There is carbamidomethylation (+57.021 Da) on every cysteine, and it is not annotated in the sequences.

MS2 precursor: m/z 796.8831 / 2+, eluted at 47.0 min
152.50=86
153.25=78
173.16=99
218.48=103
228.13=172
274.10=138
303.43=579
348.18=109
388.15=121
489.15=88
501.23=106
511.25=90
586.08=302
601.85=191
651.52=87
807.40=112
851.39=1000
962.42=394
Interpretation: INSGEIQPNEYNSK
Estimated confidence: very likely
Modified residues: none | Chemical formula: C67H105N19O26 | Calculated monoisotopic mass: 1591.7478 Da | Precursor mass error: +2.4 ppm | Matched intensity: 55% | Cleavages seen: 5 of 13 | Source protein: Uncharacterized protein (Dvir\GJ10887, B4M473) | Residues: 225-238 | Species: Drosophila virilis | Order not shown by the fragments: I1-N2, S3-E5, I6-Q7, P8-E10, N12-K14
Labelled peaks:
b2	228.13
SGE internal	274.10
y3	348.18
NSGE internal	388.15
b5	501.23
y4	511.25
y7	851.39
y8-NH3	962.42

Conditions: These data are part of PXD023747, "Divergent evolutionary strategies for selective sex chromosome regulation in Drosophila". Derived from Drosophila virilis. Sample details: treatment: FLAG pull-down of MSL2vir-FLAG; extract: anti-FLAG affinity purification, on-bead tryptic digest. Proteins were proteolysed with trypsin. Precursors were fragmented using HCD; instrument: Q Exactive HF.